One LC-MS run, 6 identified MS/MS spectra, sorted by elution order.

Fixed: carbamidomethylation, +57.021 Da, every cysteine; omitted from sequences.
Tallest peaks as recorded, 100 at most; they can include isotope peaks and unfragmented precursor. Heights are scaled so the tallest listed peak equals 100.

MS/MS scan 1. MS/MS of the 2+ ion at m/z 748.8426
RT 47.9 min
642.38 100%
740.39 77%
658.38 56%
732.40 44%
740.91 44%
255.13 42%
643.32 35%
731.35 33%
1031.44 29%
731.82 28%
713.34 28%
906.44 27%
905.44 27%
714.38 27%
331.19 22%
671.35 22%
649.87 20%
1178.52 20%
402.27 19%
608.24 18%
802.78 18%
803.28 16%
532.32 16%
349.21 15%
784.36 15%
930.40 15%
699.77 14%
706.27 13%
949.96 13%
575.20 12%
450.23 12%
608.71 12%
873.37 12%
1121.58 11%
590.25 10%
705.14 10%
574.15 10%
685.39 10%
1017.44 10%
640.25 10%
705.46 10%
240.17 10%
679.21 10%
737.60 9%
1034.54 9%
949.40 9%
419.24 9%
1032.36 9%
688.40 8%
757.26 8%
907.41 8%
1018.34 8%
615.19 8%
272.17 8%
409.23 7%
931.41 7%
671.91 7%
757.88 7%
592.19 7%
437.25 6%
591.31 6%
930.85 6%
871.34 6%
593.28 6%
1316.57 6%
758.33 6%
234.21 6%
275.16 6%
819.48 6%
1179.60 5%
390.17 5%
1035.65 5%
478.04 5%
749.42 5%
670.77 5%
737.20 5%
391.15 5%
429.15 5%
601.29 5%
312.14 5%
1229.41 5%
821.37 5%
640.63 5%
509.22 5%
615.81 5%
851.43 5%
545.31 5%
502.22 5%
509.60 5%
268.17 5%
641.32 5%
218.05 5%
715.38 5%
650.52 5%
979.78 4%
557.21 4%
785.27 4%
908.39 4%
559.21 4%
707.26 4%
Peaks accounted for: 218.05: y2 +AK | 275.16: y3 +G | 390.17: y4 +D | 590.25: y6 +AE | 705.14: y7 +D | 905.44: y9 +SL | 670.77: y13^2 | 592.19: b6 | 679.21: b7 +S | 502.22: y5-NH3 | 574.15: b6-H2O | 575.20: b6-NH3 | 349.21: a4
Peptide matches:
#1 VGYGSQSLDAEDGAK (highly likely)
Mass error: -5.6 ppm; Species: Prymnesium parvum; Order taken from the database: V1-G2, Y3-Q6, A10-E11, A14-K15

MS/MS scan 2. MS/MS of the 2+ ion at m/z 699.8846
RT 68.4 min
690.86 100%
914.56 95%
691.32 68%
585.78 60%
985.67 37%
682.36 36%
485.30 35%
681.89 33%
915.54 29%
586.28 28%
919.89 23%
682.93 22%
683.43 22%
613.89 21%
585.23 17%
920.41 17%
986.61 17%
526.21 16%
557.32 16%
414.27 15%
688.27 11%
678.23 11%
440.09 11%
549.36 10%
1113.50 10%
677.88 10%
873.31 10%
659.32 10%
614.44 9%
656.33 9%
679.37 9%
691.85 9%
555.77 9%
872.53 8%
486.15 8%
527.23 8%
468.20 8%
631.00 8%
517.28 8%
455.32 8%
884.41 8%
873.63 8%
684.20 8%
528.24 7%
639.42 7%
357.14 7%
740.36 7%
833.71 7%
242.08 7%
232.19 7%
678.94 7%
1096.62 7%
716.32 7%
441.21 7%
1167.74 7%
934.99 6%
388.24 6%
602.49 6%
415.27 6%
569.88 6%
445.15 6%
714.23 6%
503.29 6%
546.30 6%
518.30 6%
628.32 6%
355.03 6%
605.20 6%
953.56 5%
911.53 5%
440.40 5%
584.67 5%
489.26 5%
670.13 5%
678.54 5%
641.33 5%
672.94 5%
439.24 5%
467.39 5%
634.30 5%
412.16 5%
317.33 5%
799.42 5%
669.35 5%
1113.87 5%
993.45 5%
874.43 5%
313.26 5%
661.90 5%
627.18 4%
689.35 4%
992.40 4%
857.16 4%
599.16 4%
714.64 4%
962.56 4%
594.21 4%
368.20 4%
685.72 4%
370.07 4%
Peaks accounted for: 232.19: y2 +GR | 602.49: y6 | 914.56: y9 +PTN | 985.67: y10 +A | 1113.50: y11 +Q | 557.32: y11^2 | 613.89: y12^2 +L | 414.27: b4 | 485.30: b5 +A | 683.43: b7 +PT | 884.41: b9 +NS | 1167.74: b12 +GLL | 440.40: y4-H2O | 799.42: y8-H2O | 1096.62: y11-NH3 | 467.39: b5-H2O | 468.20: b5-NH3 | 690.86: precursor-H2O^2 | 486.15: b5 M+1 | 915.54: y9 M+1 | 986.61: y10 M+1
Peptide matches:
#1 TALQAPTNSGLLGR (almost certain)
Mass error: -5.7 ppm; Species: Prymnesium parvum; Order taken from the database: T1-A2, P6-T7, G10-L12, G13-R14

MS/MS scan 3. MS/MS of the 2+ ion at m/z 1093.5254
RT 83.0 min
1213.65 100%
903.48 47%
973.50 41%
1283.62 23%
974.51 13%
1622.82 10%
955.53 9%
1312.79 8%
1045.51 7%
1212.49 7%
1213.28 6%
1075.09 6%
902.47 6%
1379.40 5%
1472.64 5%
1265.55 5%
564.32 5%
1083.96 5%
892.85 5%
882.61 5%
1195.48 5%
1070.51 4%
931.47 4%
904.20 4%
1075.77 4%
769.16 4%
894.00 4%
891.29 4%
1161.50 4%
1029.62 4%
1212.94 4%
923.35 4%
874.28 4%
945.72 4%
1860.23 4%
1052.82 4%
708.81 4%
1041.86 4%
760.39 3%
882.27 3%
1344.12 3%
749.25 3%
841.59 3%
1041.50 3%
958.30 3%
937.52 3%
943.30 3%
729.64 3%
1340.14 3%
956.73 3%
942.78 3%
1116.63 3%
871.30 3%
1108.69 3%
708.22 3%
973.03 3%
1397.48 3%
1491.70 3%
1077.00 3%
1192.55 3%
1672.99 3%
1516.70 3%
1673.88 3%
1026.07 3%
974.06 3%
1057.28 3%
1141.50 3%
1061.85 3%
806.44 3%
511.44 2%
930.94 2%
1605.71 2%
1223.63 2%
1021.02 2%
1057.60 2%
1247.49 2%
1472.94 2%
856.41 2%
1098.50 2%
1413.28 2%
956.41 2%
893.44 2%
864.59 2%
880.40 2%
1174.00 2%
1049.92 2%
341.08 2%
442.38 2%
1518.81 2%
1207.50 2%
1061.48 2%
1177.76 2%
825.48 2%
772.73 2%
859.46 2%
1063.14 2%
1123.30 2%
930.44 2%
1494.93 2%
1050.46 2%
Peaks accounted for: 564.32: y4 | 806.44: y7 +GGQ | 903.48: y8 +P | 974.51: y9 +A | 1045.51: y10 +A | 1116.63: y11 +A | 1213.65: y12 +P | 1312.79: y13 +V | 1472.64: y14 +C | 973.50: b8 | 1070.51: b9 +P | 1141.50: b10 +A | 1283.62: b12 +AA | 1622.82: b16 | 1098.50: y11-H2O | 856.41: b7-H2O | 955.53: b8-H2O | 1605.71: b16-NH3
Peptide matches:
#1 TLQEELCVPAAAPGGQPEYR (almost certain)
Mass error: -5.1 ppm; Species: Prymnesium parvum; Order taken from the database: T1-L6, G14-Q16, P17-R20

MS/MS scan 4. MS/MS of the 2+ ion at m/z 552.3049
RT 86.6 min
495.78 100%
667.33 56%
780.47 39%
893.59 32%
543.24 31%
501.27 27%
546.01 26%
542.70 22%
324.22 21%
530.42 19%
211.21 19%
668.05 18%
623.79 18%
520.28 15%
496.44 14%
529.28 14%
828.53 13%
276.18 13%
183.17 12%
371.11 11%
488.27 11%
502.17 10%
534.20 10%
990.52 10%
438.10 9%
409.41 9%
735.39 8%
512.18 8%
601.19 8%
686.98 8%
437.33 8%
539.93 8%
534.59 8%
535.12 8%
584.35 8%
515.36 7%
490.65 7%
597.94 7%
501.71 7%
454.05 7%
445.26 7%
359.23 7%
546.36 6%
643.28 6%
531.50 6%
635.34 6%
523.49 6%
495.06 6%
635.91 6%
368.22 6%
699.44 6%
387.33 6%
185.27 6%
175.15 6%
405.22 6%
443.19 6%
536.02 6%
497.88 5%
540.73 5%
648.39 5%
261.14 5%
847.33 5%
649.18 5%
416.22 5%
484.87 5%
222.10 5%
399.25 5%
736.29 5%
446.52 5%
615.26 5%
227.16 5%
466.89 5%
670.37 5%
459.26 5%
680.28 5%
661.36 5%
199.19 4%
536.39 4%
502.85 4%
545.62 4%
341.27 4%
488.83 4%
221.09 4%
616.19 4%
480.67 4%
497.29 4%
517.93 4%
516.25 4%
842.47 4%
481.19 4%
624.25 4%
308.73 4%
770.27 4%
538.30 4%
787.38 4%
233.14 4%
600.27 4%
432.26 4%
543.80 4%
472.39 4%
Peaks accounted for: 175.15: y1 +R | 276.18: y2 +T | 405.22: y3 +E | 520.28: y4 +D | 667.33: y5 +F | 780.47: y6 +L | 893.59: y7 +I | 990.52: y8 +P | 495.78: y8^2 | 211.21: b2 +IP | 324.22: b3 +I | 437.33: b4 +L | 584.35: b5 +F | 699.44: b6 +D | 828.53: b7 +E | 183.17: a2 | 543.24: precursor-H2O^2
Peptide matches:
#1 IPILFDETR (almost certain)
Mass error: -6.3 ppm; Species: Prymnesium parvum; Order taken from the database: none

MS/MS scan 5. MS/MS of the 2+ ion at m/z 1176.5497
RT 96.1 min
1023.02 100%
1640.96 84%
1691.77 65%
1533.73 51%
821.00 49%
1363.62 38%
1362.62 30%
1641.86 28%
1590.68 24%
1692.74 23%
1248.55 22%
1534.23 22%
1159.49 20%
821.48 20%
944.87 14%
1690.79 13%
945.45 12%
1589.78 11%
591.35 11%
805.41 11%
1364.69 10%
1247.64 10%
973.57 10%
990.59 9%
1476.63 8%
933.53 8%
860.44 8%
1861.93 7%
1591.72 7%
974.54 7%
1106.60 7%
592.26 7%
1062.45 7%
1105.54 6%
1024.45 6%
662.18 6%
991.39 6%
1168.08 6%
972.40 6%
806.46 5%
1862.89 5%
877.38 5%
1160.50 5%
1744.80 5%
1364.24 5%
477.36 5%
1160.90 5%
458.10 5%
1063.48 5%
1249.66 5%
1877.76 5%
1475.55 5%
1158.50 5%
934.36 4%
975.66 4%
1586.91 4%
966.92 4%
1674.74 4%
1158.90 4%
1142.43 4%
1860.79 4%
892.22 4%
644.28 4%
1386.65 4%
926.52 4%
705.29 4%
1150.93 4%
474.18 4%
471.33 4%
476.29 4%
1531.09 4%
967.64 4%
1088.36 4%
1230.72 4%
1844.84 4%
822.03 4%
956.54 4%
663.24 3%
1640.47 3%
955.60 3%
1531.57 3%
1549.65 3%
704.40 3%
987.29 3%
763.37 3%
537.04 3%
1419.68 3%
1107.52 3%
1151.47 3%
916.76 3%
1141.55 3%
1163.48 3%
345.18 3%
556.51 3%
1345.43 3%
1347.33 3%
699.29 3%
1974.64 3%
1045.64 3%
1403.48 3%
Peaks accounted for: 345.18: y3 +TPK | 476.29: y4 +M | 591.35: y5 +D | 704.40: y6 +L | 805.41: y7 +T | 933.53: y8 +Q | 1062.45: y9 +E | 1247.64: y11 +AN | 1362.62: y12 +D | 1589.78: y14 +NL | 1690.79: y15 +T | 763.37: b8 | 877.38: b9 +N | 990.59: b10 +L | 1105.54: b11 +D | 1419.68: b14 +ANE | 474.18: b5-H2O | 644.28: b7-H2O | 860.44: b9-NH3 | 973.57: b10-NH3 | 1744.80: b17-NH3 | 1159.49: b12-NH3 or y10-NH3 | 806.46: y7 M+1 | 934.36: y8 M+1 | 974.54: b10-NH3 M+1 | 991.39: b10 M+1 | 1063.48: y9 M+1
Peptide matches:
#1 GFTDAGITNLDANEQTLDMTPK (almost certain)
Mass error: -4.4 ppm; Species: Prymnesium parvum; Order taken from the database: G1-I7, A12-N13, T20-K22

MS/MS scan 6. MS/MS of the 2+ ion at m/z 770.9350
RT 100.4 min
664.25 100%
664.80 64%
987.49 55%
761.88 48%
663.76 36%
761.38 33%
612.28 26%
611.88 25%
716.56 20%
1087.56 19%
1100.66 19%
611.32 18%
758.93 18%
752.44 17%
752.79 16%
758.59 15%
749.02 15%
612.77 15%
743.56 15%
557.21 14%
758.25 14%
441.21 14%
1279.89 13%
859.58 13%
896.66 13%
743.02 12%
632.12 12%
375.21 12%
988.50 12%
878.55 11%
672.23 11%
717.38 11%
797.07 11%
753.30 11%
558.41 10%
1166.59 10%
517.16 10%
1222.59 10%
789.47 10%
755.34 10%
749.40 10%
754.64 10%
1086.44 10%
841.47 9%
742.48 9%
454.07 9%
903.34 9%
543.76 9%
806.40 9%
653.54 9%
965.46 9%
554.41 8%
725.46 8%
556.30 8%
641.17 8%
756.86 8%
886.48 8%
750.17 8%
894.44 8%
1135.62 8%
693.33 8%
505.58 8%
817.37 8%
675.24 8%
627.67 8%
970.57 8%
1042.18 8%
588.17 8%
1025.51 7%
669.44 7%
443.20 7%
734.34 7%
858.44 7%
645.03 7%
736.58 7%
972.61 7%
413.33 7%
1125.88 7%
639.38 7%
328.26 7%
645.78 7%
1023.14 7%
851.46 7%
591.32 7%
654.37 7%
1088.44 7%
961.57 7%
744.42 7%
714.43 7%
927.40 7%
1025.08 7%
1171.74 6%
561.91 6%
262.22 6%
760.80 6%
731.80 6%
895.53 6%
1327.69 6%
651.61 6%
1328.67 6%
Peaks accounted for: 262.22: y2 +SR | 375.21: y3 +L | 517.16: y5 +AA | 987.49: y9 | 1100.66: y10 +L | 664.80: y12^2 +DI | 714.43: y13^2 +V | 328.26: b3 +LVD | 441.21: b4 +I | 554.41: b5 +L | 669.44: b6 +D | 896.66: b8 +VQ | 1166.59: b11 +QAA | 1279.89: b12 +L | 970.57: y9-NH3 | 651.61: b6-H2O | 878.55: b8-H2O | 413.33: a4 | 761.88: precursor-H2O^2 | 988.50: y9 M+1
Peptide matches:
#1 LVDILDVQQAALSR (almost certain)
Mass error: -4.3 ppm; Species: Prymnesium parvum; Order taken from the database: V7-Q8, S13-R14

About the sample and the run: This sample is of Prymnesium parvum origin. Conditions of this sample: strain: 12B1; material: lyophilized cell pellet; extract: tryptic peptides (urea/SDS lysate). Digestion: trypsin. Spectra were recorded on Orbitrap Fusion using CID fragmentation. Expect fragment mass errors of up to 0.5 m/z.